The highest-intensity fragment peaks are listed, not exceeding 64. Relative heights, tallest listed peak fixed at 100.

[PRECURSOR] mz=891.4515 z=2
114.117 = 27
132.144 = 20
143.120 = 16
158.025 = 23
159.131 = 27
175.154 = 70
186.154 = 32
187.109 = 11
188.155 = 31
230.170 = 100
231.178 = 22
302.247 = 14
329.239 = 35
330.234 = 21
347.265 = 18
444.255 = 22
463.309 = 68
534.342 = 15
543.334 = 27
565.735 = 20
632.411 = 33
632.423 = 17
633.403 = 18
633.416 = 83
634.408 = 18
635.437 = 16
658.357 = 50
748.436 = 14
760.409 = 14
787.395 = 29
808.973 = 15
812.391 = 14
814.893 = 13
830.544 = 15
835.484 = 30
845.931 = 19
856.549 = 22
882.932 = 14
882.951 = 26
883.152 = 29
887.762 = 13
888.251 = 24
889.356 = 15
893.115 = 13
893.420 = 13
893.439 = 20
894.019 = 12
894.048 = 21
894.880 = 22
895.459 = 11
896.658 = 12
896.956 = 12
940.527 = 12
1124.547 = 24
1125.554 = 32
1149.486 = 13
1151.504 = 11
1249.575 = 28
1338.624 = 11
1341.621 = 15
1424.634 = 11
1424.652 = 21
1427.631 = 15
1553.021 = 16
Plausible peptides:
1. (tmt)-VDVDEC(cam)SDVASK(tmt) [confident]
Modified residues: a TMT 6/10/11-plex tag on the N-terminus, carbamidomethylation on C6 and a TMT 6/10/11-plex tag on K12
Calculated mass: 1780.8919 Da
Error: -1.9 ppm
Backbone bonds with an ion: 10 of 11
From protein: Thioredoxin domain-containing protein (HaLaN_01249, A0A699YI91)
Annotation:
m/z 230.170: whole tag
m/z 329.239: b1
m/z 463.309: y2
m/z 534.342: y3
m/z 543.334: b3
m/z 633.416: y4
m/z 658.357: b4
m/z 748.436: y5
m/z 787.395: b5
m/z 835.484: y6
m/z 882.932: p-NH3++
m/z 1124.547: y8
m/z 1125.554: y8 isotope
m/z 1149.486: b8
m/z 1338.624: y10

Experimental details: Sample details: organism: Haematococcus pluvialis; material: extracellular vesicles from culture medium; treatment: high light (350 µmol/m2/s) and sodium acetate (45 mM) stress; extract: exosome protein extraction kit, tryptic peptides; method: TMT labelling, HPLC fractionation, LC-MS/MS. Enzyme: trypsin.